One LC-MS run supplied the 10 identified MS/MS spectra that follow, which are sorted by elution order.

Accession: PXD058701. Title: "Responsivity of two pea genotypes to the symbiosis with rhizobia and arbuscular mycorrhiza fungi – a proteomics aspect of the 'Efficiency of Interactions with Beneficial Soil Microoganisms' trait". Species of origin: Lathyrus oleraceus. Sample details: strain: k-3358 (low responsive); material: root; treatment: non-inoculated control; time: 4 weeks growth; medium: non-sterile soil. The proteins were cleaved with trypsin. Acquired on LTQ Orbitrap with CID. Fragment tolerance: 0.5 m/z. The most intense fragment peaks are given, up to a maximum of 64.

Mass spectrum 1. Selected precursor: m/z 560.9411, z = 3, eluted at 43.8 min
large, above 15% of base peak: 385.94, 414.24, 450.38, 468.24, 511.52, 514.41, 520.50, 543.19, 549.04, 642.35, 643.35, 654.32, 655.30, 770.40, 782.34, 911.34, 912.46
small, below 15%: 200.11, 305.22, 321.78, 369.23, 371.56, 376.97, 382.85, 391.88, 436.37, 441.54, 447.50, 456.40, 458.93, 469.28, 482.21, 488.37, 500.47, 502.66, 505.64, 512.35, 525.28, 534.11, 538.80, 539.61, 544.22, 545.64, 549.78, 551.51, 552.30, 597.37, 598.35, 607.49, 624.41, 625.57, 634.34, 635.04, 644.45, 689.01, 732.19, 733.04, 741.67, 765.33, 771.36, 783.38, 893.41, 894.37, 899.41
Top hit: AKDVEVQEQGEYSAK
Chance of being right: 99%
Explained intensity: 73%; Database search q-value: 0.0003; Order not fixed by the main ion series: A1-V4, E5-V6, S13-K15
Fragment annotation:
654.32,y6+
520.50,y9++
642.35,b6+
543.19,b5+ or b10++
514.41,b9++
911.34,y8+
782.34,y7+
385.94,b7++
655.30,y6+ 13C
450.38,b8++
468.24,y4+
770.40,b7+
414.24,b4+
643.35,b6+ 13C
912.46,y8+ 13C
456.40,y8++
391.88,y7++
783.38,y7+ 13C
634.34,y11++
899.41,b8+
382.85,y7-H2O++
597.37,y5+
305.22,y3+
607.49,b11++
771.36,b7+ 13C
732.19,b13++ or y13-H2O++
525.28,b5-H2O+
689.01,b12++
765.33,y7-NH3+
893.41,y8-H2O+
469.28,y4+ 13C
624.41,b6-H2O+
321.78,b6++

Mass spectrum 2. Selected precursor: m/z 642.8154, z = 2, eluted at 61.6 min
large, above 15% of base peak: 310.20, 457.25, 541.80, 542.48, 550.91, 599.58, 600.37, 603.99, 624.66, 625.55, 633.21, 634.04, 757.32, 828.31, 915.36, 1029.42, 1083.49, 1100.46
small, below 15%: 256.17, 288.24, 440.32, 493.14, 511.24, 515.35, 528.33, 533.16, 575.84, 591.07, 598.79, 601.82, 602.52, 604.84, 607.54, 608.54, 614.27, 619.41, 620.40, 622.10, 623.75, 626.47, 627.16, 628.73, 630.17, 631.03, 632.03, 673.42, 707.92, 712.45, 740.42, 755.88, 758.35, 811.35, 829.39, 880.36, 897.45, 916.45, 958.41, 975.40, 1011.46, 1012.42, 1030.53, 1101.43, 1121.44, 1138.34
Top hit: ALANSANDAFYK
Chance of being right: 99%
Explained intensity: 48%; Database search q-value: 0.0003; Order not fixed by the main ion series: N7-F10
Fragment annotation:
634.04,parent-H2O++
828.31,y7+
757.32,y6+
1029.42,y9+
550.91,y10++
915.36,y8+
1100.46,y10+
457.25,y3+ or b5+
310.20,y2+
1083.49,y10-NH3+
528.33,y4+ or b6+
958.41,b10-NH3+
1101.43,y10+ 13C
975.40,b10+
811.35,b9-NH3+ or y7-NH3+
829.39,y7+ 13C
607.54,y11++
1030.53,y9+ 13C
614.27,a7+
916.45,y8+ 13C
1012.42,y9-NH3+
758.35,y6+ 13C
1121.44,b11-NH3+
1138.34,b11+
256.17,b3+
1011.46,y9-H2O+
897.45,y8-H2O+
515.35,y9++

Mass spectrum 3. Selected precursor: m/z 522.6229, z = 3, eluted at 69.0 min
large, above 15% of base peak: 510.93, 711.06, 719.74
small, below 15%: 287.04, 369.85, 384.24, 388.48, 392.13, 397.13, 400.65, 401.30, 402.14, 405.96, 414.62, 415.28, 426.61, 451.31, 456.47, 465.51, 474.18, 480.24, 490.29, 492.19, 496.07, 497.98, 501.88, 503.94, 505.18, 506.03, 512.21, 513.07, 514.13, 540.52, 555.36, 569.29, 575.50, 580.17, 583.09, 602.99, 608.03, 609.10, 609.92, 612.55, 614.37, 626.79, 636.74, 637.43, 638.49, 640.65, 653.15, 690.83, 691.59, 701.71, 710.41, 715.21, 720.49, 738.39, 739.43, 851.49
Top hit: GAGTDGQKITYTLIK
Chance of being right: 99%
Explained intensity: 52%; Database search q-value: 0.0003; Order not fixed by the main ion series: G1-A2, G6-I9, T12-K15
Fragment annotation:
719.74,y13++
474.18,y4+
640.65,y11++
738.39,y6+
583.09,y10++
739.43,y6+ 13C
637.43,y5+
690.83,y12++
414.62,b9++
638.49,y5+ 13C

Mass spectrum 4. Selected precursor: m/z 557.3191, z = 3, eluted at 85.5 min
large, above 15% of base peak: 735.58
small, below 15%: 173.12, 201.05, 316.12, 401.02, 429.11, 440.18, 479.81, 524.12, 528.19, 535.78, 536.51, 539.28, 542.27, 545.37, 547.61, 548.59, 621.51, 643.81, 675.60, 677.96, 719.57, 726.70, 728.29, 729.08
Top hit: SIDIIGLGTGPELEKK
Chance of being right: 90%
Explained intensity: 80%; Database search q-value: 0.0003; Order not fixed by the main ion series: S1-I2, G6-L7, G8-K16
Fragment annotation:
735.58,y14++
621.51,y12++
677.96,y13++
173.12,a2+
201.05,b2+
542.27,b5+
479.81,y9++

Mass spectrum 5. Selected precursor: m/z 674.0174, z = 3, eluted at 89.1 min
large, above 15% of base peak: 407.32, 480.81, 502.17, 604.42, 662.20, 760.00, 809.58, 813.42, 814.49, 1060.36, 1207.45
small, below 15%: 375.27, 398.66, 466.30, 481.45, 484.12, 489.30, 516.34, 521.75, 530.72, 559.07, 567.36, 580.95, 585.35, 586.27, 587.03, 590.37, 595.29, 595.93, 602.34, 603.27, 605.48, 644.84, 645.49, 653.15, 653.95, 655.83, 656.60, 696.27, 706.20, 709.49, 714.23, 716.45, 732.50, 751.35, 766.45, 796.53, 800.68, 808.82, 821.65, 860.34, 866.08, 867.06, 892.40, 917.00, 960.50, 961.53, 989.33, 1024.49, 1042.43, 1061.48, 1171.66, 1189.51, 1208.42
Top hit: TSTIVTEQEAFPNINSLR
Chance of being right: 99%
Explained intensity: 75%; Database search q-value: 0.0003; Order not fixed by the main ion series: T1-T3, S16-R18
Fragment annotation:
813.42,y7+
407.32,y7++
760.00,y13++
1060.36,b10+
604.42,b11++
480.81,y8++
814.49,y7+ 13C
1207.45,b11+
502.17,b5+
809.58,y14++
960.50,y8+
530.72,b10++
489.30,y4+
644.84,y11++
709.49,y12++
766.45,b14++
1189.51,b11-H2O+
595.29,b11-H2O++
716.45,y6+
1061.48,b10+ 13C
602.34,y5+
580.95,y10++
989.33,b9+
1208.42,b11+ 13C
961.53,y8+ 13C
732.50,b7+
860.34,b8+
516.34,y9++
375.27,y3+
866.08,y15++

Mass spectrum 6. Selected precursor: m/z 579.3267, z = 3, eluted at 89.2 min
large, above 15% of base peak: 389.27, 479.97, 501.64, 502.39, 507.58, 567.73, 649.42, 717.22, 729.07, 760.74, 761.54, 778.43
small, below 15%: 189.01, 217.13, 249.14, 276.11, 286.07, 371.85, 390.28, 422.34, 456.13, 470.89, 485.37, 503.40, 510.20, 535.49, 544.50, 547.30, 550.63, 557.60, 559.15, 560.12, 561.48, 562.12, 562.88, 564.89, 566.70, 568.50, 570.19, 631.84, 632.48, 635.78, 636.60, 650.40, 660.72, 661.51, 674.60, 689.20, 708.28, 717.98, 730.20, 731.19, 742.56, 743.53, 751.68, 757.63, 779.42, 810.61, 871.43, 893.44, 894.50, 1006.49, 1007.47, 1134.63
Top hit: SESGLKKLDEFLLTR
Chance of being right: 99%
Explained intensity: 69%; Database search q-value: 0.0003; Order not fixed by the main ion series: S1-E2, G4-L5, L13-R15
Fragment annotation:
507.58,y13+++
760.74,y13++
649.42,y5+
778.43,y6+
502.39,y4+
717.22,y12++
389.27,y3+
479.97,b9++
567.73,y9++
501.64,y13-H2O+++ or y13-NH3+++
779.42,y6+ 13C
544.50,b10++
217.13,b2+
503.40,y4+ 13C
650.40,y5+ 13C
893.44,y7+
189.01,a2+
631.84,y10++
1006.49,y8+
894.50,y7+ 13C
390.28,y3+ 13C
286.07,b3-H2O+
422.34,b8++
1134.63,y9+
485.37,y4-NH3+
1007.47,y8+ 13C

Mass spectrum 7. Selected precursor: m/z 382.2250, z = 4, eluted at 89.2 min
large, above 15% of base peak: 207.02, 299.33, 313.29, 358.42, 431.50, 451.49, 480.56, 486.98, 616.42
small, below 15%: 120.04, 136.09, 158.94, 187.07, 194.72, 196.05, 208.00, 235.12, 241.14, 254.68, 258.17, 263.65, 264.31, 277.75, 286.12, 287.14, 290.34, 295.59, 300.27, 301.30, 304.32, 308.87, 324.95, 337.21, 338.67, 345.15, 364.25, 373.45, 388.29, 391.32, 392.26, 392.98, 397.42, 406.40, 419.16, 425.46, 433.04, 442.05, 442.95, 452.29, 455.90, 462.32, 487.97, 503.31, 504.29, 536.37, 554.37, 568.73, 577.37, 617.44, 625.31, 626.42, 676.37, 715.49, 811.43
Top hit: SFKYVWVLDKLK
Chance of being right: 99%
Explained intensity: 63%; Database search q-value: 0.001; Order not fixed by the main ion series: K3-Y4, K10-K12
Fragment annotation:
431.50,y10+++
451.49,y7++
480.56,y11+++
358.42,y6++
313.29,b5++
207.02,a2+
616.42,y5+
263.65,b4++
503.31,y4+
308.87,y5++
301.30,y7+++
406.40,b6++
625.31,b5+
455.90,b7++
235.12,b2+
617.44,y5+ 13C
136.09,imm(Y)
504.29,y4+ 13C
626.42,b5+ 13C
388.29,y3+
715.49,y6+
811.43,b6+

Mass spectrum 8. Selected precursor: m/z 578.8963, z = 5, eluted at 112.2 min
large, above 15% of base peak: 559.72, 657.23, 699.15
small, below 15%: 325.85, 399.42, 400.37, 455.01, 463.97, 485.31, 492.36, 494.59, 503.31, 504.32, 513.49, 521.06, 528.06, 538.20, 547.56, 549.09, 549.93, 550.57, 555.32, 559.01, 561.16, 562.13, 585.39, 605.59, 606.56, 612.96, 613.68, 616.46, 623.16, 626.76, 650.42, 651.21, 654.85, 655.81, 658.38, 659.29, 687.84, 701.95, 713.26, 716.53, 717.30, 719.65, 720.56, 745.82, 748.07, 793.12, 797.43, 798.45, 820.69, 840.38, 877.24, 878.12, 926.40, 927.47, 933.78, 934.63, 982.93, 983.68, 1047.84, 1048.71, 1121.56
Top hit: SGFHIDPYHGDRAADLLVEFFEKVK
Chance of being right: 99%
Explained intensity: 35%; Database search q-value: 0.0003; Order not fixed by the main ion series: S1-D6, P7-A13, A14-L16, E22-K25
Fragment annotation:
657.23,b6+
699.15,b19+++
933.78,b17++
658.38,b6+ 13C
877.24,b16++
399.42,y6++
650.42,y5+
503.31,y4+
797.43,y6+
1047.84,b19++
719.65,y12++
798.45,y6+ 13C
504.32,y4+ 13C
325.85,y5++
926.40,y7+
927.47,y7+ 13C

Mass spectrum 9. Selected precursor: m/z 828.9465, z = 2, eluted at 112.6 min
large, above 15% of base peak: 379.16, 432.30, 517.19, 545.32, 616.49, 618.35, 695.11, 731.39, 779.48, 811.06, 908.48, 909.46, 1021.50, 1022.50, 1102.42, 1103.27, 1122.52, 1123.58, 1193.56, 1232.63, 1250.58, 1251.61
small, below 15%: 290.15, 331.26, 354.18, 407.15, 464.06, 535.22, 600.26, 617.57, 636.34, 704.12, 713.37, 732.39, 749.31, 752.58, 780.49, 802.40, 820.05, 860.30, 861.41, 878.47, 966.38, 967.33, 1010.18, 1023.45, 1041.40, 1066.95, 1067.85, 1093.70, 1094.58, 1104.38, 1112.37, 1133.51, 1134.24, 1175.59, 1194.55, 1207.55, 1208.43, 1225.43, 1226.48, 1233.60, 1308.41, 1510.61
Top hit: YSGVGATIEYAITALK
Chance of being right: 99%
Explained intensity: 81%; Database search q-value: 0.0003; Order not fixed by the main ion series: Y1-S2, G3-V4, A14-L15
Fragment annotation:
1250.58,y12+
908.48,y8+
1122.52,y10+
1021.50,y9+
1251.61,y12+ 13C
779.48,y7+
1123.58,y10+ 13C
731.39,b8-H2O+
695.11,y14-H2O++
432.30,y4+
909.46,y8+ 13C
1232.63,y12-H2O+
379.16,a4+
1022.50,y9+ 13C
1193.56,y11+
616.49,y6+
618.35,b7-H2O+
517.19,b6-H2O+
545.32,y5+
860.30,b9-H2O+
407.15,b4+
1233.60,y12-H2O+ 13C
704.12,y14++
535.22,b6+
749.31,b8+
820.05,parent-H2O++
780.49,y7+ 13C
1194.55,y11+ 13C
1225.43,b12+
1207.55,b12-H2O+
331.26,y3+
1112.37,b11+
290.15,b3-H2O+
636.34,b7+
1208.43,b12-H2O+ 13C
1041.40,b10+
732.39,b8-H2O+ 13C
464.06,b5+
617.57,y6+ 13C
1226.48,b12+ 13C
861.41,b9-H2O+ 13C
878.47,b9+
1510.61,b15+
1175.59,y11-H2O+

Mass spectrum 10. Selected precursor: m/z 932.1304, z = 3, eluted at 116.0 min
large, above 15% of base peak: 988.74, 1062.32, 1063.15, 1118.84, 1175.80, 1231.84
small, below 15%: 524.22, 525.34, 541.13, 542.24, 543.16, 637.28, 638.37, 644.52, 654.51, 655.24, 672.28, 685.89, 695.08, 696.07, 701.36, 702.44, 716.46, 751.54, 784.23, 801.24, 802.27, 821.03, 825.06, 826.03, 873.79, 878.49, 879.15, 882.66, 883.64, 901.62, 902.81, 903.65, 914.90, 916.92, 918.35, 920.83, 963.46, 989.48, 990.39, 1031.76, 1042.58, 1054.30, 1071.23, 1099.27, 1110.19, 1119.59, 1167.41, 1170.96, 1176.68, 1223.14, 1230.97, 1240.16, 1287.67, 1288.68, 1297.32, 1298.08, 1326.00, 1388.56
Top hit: SGGDQNLFVLDFITPVKFDNNYYK
Chance of being right: 99%
Explained intensity: 62%; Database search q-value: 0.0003; Order not fixed by the main ion series: S1-G3, D4-Q5, V9-L10, I13-T14, P15-D19, N20-K24
Fragment annotation:
1062.32,y17++
988.74,y16++
1175.80,y19++
1118.84,y18++
882.66,y14++
695.08,y11++ or b13-H2O++
644.52,y10++
825.06,y13++
655.24,b7-NH3+
542.24,b6-NH3+
672.28,b7+
1297.32,y21++
1287.67,y10+
751.54,y12++
1031.76,b10+
701.36,y5+
1288.68,y10+ 13C
543.16,b6-NH3+ 13C